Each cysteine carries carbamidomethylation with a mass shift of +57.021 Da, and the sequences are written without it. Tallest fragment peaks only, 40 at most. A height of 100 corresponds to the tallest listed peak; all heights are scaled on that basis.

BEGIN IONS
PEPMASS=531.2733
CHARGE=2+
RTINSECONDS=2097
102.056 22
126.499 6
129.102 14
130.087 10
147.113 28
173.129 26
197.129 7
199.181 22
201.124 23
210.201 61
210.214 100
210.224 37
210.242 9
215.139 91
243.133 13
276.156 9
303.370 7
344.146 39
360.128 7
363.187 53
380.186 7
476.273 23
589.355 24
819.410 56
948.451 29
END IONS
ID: LEDDLLSEK (99%)
Modified residues: none
Theoretical neutral mass: 1060.5288 Da
Precursor error: +3.0 ppm
Bonds covered: 7 of 8
Marked peaks: 215.139 a2+ | 819.410 y7+ | 363.187 y3+ | 344.146 int DDL | 948.451 y8+ | 147.113 y1+ | 173.129 int LS-CO | 589.355 y5+ | 201.124 int LS | 476.273 y4+ | 102.056 imm. E | 129.102 y1-H2O+ | 243.133 b2+ | 130.087 y1-NH3+ | 276.156 y2+

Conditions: The sample material stems from Macrostomum lignano. Recorded for this sample: strain: DV1; material: tail tissue; extract: deglycosylated. Enzyme used for proteolysis: trypsin. Fragmentation was carried out by HCD, with Q Exactive as the instrument.